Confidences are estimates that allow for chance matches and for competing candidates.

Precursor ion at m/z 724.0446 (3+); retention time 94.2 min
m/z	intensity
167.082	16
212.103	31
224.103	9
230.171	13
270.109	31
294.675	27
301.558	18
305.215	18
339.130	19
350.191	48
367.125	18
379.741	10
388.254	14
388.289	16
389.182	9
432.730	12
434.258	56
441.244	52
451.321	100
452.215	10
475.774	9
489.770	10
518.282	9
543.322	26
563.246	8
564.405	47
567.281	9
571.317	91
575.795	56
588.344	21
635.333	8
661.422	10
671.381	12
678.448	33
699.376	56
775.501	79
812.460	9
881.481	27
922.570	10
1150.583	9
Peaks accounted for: 212.103 internal PN, 270.109 internal PGD, 305.215 tag ion, 350.191 b3²⁺, 379.741 y4-NH3²⁺, 388.254 y4²⁺, 434.258 b1, 441.244 b5-H3PO4²⁺, 451.321 y1, 489.770 b6-H3PO4²⁺, 518.282 b7-H3PO4²⁺, 543.322 a2, 564.405 y2, 571.317 b2, 575.795 b8-H3PO4²⁺, 661.422 y3-NH3, 671.381 a3, 678.448 y3, 699.376 b3, 775.501 y4, 812.460 b4, 881.481 b5-H3PO4, 922.570 y5, 1150.583 b8-H3PO4
Rank 1: [TMTpro]-EHQIS[Phospho]PGDFPNLK[TMTpro] (prob. 99%)
Modifications: a TMTpro tag on the N-terminus, phosphorylation on S5 and a TMTpro tag on K13 | Theoretical neutral mass: 2169.1117 Da | Precursor mass error: +0.1 ppm | Cleavages seen: 9 of 12 | Protein match: EH domain-containing protein 3 (Ehd3, Q9QXY6) | Residues: 345-357 | Species: Mus musculus | Measured neutral mass: 2169.112 Da | Order not fixed by the main ion series: S5-D8

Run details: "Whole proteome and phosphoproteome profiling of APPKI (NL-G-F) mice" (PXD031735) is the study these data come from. The material is from Mus musculus. Brain proteome and phosphoproteome of APP knock-in (NL-G-F) mice were profiled with TMT labelling and compared with wild type controls to understand molecular changes in amyloid pathology. Conditions of this sample: material: brain. The peptides result from digestion with trypsin. MS/MS on Q Exactive HF, fragmentation by HCD.